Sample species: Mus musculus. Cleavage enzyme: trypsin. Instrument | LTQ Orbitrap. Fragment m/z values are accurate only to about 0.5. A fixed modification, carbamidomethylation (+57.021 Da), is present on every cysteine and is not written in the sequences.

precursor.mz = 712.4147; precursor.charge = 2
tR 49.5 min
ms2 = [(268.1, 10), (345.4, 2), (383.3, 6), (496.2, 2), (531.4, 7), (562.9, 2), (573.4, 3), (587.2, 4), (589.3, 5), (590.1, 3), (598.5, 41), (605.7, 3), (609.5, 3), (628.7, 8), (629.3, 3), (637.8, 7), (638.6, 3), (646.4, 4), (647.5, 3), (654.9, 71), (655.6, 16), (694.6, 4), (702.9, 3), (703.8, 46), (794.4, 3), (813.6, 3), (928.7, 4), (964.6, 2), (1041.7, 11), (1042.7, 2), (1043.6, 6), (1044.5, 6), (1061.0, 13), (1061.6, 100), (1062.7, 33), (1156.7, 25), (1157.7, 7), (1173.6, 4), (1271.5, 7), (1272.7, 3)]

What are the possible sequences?
DLK(+6)PQNLLIDDK(+6) (99%)

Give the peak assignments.
y(2) (268.1); b(3)-H2O (345.4); y(3) (383.3); y(4) (496.2); y(9)(2+) (531.4); y(10)(2+) (598.5); y(5) (609.5); y(11)(2+) (654.9); p-H2O(2+) (703.8); b(8) (928.7); y(8) (964.6); b(9) (1041.7); b(9) isotope (1042.7); y(9)-H2O (1043.6); y(9) (1061.6); y(9) isotope (1062.7); b(10) (1156.7); b(10) isotope (1157.7)

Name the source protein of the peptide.
Cyclin-dependent kinase 1 (Cdk1, P11440), residues 128 to 139; it is shared, with other genes numbering 1.

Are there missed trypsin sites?
No missed sites.

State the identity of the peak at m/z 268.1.
Ion y(2) is the peak at m/z 268.1: the last 2 residues (DK), charge 1+.

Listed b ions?
b8, b9 and b10.